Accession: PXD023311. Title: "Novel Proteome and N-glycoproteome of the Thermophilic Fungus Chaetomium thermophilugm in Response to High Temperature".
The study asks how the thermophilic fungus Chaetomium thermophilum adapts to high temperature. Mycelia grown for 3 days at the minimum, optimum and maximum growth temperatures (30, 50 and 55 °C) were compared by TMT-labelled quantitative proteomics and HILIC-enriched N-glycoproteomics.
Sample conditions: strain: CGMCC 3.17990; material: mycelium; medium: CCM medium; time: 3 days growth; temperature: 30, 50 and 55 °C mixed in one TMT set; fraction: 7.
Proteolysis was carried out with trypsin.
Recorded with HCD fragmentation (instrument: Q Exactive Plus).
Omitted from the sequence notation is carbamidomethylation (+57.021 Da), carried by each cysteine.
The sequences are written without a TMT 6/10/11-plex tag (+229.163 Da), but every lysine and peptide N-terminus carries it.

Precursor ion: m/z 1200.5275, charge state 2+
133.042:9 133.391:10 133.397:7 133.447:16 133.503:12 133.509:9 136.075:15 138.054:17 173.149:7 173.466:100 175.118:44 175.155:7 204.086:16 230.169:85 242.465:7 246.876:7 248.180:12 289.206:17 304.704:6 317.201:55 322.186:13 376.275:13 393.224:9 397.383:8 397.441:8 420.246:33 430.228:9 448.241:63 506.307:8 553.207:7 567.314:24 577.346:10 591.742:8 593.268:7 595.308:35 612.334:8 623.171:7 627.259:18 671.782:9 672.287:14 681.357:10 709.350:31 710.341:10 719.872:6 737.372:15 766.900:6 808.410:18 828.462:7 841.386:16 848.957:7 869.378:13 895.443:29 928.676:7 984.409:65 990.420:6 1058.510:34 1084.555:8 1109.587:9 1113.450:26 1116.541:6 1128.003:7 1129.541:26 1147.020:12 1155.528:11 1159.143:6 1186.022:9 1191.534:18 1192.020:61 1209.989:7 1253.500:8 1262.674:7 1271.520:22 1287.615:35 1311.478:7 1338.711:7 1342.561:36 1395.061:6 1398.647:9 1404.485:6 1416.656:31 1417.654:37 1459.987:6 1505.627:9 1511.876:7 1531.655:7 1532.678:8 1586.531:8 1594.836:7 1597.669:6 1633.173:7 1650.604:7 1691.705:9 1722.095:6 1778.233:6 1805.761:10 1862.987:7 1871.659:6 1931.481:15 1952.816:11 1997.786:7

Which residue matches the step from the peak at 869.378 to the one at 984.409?
The gap equals 115.031 and corresponds to aspartate (D), which has a residue mass of 115.027.

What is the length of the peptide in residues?
Peptide length = 19 residues.

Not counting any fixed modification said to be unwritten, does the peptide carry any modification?
Modifications to report: none.

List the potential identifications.
SMFNCDESAAYSACALAFR (confident)

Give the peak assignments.
230.17 is tag ion, 984.41 is b6, 448.24 is b2, 1192.02 is parent-NH3++, 317.20 is b1, 175.12 is y1, 1417.65 is y13 M+1, 1342.56 is b10, 595.31 is b3, 1287.62 is y12, 1058.51 is y9, 420.25 is a2, 1416.66 is y13, 709.35 is b4, 895.44 is y8, 1129.54 is y10, 1113.45 is b7, 567.31 is a3, 1271.52 is b9, 808.41 is y7, 1191.53 is parent-H2O++, 289.21 is a1, 841.39 is a5, 737.37 is y6, 136.08 is immonium Y, 869.38 is b5, 322.19 is y2, 1952.82 is y17, 577.35 is y5, 1805.76 is y16, 681.36 is a4, 133.04 is immonium C(cam), 393.22 is y3, 1691.71 is y15, 1398.65 is y13-H2O, 430.23 is b2-H2O, 1505.63 is b11, 506.31 is y4, 1253.50 is b9-H2O

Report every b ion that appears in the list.
b1, b2, b3, b4, b5, b6, b7, b9, b10 and b11.

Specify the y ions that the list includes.
y1, y2, y3, y4, y5, y6, y7, y8, y9, y10, y12, y13, y15, y16 and y17.